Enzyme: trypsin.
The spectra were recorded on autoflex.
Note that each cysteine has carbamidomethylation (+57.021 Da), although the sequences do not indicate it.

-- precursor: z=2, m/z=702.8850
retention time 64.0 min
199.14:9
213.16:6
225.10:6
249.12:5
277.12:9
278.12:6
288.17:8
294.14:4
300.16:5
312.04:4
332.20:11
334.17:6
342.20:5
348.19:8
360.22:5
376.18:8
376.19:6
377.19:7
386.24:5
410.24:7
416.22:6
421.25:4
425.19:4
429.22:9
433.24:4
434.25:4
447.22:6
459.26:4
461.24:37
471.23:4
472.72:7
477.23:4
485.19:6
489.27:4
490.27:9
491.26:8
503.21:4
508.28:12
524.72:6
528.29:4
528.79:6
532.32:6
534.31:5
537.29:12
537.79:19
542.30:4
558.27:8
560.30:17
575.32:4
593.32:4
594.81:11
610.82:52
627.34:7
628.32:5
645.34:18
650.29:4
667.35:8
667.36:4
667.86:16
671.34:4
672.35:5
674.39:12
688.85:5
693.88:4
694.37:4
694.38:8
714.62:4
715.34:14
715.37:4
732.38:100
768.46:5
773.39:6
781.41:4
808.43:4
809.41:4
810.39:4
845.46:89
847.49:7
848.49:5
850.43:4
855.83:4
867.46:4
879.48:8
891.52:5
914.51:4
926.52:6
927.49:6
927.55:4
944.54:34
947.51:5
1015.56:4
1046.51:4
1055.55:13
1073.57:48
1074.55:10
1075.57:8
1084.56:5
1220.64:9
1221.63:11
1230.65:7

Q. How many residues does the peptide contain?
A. Length: 12 residues.

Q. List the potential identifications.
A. ALFEVISHSFVR (confidence 99%)

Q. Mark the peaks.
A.
y6	732.38
y7	845.46
y10++	610.82
y9	1073.57
b4	461.24
y8	944.54
y5	645.34
b5	560.30
y9-H2O	1055.55
y9++	537.29
y4	508.28
b3	332.20
internal-FE	277.12
y10	1220.64
y4-H2O	490.27
y4-NH3	491.26
b8-H2O	879.48
b11	1230.65
y5-H2O	627.34
y8-H2O	926.52
y8-NH3	927.49
internal-SH	225.10
internal-VI	213.16
y5-NH3	628.32
precursor-NH3++	694.37
y9-H2O++	528.29
b5-H2O	542.30
y11++	667.36
precursor-H2O++	693.88
y3	421.25
internal-HSFV	471.23
internal-LFEV	489.27

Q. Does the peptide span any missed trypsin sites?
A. Count: 0.